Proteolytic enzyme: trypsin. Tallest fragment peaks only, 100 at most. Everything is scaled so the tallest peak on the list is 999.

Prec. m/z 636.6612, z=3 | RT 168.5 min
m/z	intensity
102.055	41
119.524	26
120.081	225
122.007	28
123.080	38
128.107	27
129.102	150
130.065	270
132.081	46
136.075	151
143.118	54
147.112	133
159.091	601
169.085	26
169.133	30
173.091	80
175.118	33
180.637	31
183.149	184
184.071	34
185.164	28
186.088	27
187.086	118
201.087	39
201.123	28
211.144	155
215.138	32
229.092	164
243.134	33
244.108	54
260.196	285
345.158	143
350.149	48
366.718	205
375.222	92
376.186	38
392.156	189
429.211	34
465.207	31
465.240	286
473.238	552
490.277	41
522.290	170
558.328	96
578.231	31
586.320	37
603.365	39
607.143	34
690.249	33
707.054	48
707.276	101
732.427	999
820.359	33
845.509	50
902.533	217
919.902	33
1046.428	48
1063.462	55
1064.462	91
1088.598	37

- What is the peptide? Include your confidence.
  NNYWELWGLPLFDIK
Confidence: 0.99

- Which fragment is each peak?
  - y(1), 147.11
- y(2), 260.20
- y(3), 375.22
- y(4), 522.29
- y(6), 732.43
- y(6)^2, 366.72
- y(7), 845.51
- y(8), 902.53
- b(2), 229.09
- b(3), 392.16
- b(4), 578.23
- b(5), 707.28
- b(6), 820.36
- b(8), 1063.46
- y(1)-H2O, 129.10
- b(5)-NH3, 690.25
- b(8)-NH3, 1046.43
- int(LP-CO), 183.15
- int(LP), 211.14
- int(EL-CO), 215.14
- int(EL), 243.13
- int(WG), 244.11
- int(YW), 350.15
- int(LFD), 376.19
- int(WEL), 429.21
- int(PLFD), 473.24
- int(PLFDI), 586.32
- imm(E), 102.06
- imm(F), 120.08
- imm(Y), 136.08
- imm(W), 159.09